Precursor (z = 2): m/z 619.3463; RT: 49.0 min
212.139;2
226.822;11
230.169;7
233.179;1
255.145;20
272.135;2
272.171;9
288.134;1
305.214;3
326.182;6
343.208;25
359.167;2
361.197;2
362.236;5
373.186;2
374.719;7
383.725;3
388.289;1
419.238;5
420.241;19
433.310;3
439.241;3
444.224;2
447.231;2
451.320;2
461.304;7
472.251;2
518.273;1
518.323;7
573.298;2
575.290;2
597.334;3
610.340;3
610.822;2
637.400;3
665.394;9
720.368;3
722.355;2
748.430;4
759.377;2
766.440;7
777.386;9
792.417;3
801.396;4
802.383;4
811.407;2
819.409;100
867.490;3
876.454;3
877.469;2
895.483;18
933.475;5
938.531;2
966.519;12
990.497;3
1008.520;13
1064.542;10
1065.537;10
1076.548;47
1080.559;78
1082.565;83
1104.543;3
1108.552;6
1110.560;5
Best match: [TMTpro]-GVGFTEAPR 99%
Mods: a TMTpro tag on the N-terminus
Molecular formula: C49[13C]7H89N13[15N]2O16
Precursor mass error: -0.5 ppm
Backbone bonds with an ion: 7 of 8
Order not fixed by the main ion series: P8-R9
Labelled peaks:
y_2-NH3 255.145
y_2 272.171
cleaved tag 305.214
y_3-NH3 326.182
y_3 343.208
b_1 362.236
a_2 433.310
b_2 461.304
y_4 472.251
b_3 518.323
y_5 573.298
prec-H2O 2+ 610.340
a_4 637.400
b_4 665.394
y_6 720.368
b_5-H2O 748.430
y_7-H2O 759.377
b_5 766.440
y_7 777.386
a_6 867.490
y_8 876.454
b_6-H2O 877.469
b_6 895.483
a_7 938.531
b_7 966.519
Looks chimeric with: [TMTpro]-DPFGAASGGR/2 at m/z 619.82, with y_5 447.231, y_7 575.290, y_8 722.355, b_5 792.417, y_9 819.409

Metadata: Cleavage enzyme: trypsin. Which instrument? Orbitrap Fusion Lumos.